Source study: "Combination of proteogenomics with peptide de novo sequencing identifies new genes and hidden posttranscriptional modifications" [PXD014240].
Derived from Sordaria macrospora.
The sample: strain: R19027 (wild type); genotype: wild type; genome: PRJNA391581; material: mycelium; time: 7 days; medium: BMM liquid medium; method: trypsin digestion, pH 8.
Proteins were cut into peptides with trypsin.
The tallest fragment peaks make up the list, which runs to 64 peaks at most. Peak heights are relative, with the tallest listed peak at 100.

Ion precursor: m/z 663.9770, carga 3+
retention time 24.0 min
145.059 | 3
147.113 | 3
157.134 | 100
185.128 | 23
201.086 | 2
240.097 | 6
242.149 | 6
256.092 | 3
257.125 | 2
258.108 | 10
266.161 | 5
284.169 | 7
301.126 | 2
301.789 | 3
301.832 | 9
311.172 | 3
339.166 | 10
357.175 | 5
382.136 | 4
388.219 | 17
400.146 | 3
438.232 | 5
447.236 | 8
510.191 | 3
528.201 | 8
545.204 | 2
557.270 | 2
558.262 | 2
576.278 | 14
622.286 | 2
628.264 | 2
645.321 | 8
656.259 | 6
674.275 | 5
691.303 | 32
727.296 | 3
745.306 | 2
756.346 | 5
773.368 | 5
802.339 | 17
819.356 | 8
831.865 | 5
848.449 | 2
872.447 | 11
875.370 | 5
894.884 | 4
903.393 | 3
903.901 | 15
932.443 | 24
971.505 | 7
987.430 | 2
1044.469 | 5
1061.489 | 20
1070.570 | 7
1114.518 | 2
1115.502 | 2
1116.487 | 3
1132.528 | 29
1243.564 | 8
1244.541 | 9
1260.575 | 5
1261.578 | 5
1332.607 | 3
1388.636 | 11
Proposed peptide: AIGSGSEGAQAELQN[+0.9840]EYHK - 99%
Modified residues: deamidation on N15
Molecular formula: C83H128N24O33
Error: +0.8 ppm
Share of listed intensity explained: 70%
From protein: Proteasome subunit alpha type (SMACR_01694, A0A8S9A458)
Protein positions: 170-188
Organism: Sordaria macrospora
Neutral mass: 1988.909 Da
Order not shown by the fragments: A1-I2, S4-E7, G8-A9
Marked peaks:
145.059 | 3 [GS internal]
147.113 | 3 [y1]
157.134 | 100 [a2]
185.128 | 23 [b2]
201.086 | 2 [AE internal]
240.097 | 6 [EGA-H2O internal]
242.149 | 6 [b3]
256.092 | 3 [unassigned]
257.125 | 2 [GAQ internal]
258.108 | 10 [EGA internal]
266.161 | 5 [y2-H2O]
284.169 | 7 [y2]
301.126 | 2 [YH internal]
301.789 | 3 [unassigned]
301.832 | 9 [unassigned]
311.172 | 3 [b4-H2O]
339.166 | 10 [unassigned]
357.175 | 5 [LQN[+0.9840] internal]
382.136 | 4 [unassigned]
388.219 | 17 [unassigned]
400.146 | 3 [unassigned]
438.232 | 5 [unassigned]
447.236 | 8 [y3]
510.191 | 3 [unassigned]
528.201 | 8 [unassigned]
545.204 | 2 [unassigned]
557.270 | 2 [unassigned]
558.262 | 2 [y4-H2O]
576.278 | 14 [y4]
622.286 | 2 [y10-NH3²⁺]
628.264 | 2 [unassigned]
645.321 | 8 [unassigned]
656.259 | 6 [unassigned]
674.275 | 5 [y5-NH3]
691.303 | 32 [y5]
727.296 | 3 [unassigned]
745.306 | 2 [unassigned]
756.346 | 5 [unassigned]
773.368 | 5 [unassigned]
802.339 | 17 [y6-NH3]
819.356 | 8 [y6]
831.865 | 5 [unassigned]
848.449 | 2 [unassigned]
872.447 | 11 [unassigned]
875.370 | 5 [unassigned]
894.884 | 4 [y17-NH3²⁺]
903.393 | 3 [y17²⁺]
903.901 | 15 [unassigned]
932.443 | 24 [y7]
971.505 | 7 [unassigned]
987.430 | 2 [unassigned]
1044.469 | 5 [y8-NH3]
1061.489 | 20 [y8]
1070.570 | 7 [unassigned]
1114.518 | 2 [y9-H2O]
1115.502 | 2 [y9-NH3]
1116.487 | 3 [unassigned]
1132.528 | 29 [y9]
1243.564 | 8 [y10-NH3]
1244.541 | 9 [unassigned]
1260.575 | 5 [y10]
1261.578 | 5 [y10+i]
1332.607 | 3 [unassigned]
1388.636 | 11 [y12]